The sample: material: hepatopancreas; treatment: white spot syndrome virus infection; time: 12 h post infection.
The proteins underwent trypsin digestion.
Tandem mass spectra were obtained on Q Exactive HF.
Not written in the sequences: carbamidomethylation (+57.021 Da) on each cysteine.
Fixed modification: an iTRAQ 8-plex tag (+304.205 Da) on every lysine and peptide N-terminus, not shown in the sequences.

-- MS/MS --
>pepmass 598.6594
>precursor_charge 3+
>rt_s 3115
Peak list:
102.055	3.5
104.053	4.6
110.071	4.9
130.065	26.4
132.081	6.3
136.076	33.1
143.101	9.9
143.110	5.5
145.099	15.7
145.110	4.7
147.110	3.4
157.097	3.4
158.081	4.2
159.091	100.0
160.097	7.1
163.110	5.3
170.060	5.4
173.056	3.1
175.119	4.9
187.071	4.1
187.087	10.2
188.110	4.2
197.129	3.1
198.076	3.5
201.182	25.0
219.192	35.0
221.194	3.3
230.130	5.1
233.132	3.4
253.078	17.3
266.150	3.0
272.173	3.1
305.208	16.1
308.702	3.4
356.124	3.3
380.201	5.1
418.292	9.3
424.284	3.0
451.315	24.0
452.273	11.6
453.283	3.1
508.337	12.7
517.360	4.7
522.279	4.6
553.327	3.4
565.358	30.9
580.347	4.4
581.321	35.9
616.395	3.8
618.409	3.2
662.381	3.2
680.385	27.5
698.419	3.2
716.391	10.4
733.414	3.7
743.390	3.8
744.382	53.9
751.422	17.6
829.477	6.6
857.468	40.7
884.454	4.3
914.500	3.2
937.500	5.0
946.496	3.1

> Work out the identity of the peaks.
451.315 is y1 +K, 508.337 is y2 +G, 565.358 is y3 +G, 680.385 is y4 +D, 751.422 is y5 +A, 937.500 is y6 +W, 581.321 is b2 +FE, 744.382 is b3 +Y, 857.468 is b4 +L, 733.414 is y5-18, 424.284 is a1, 553.327 is a2, 716.391 is a3, 829.477 is a4, 173.056 is int DG, 187.071 is int AD, 102.055 is imm(E), 136.076 is imm(Y), 159.091 is imm(W), 305.208 is whole tag

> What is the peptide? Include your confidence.
FEYLWADGGK
ID confidence: near certain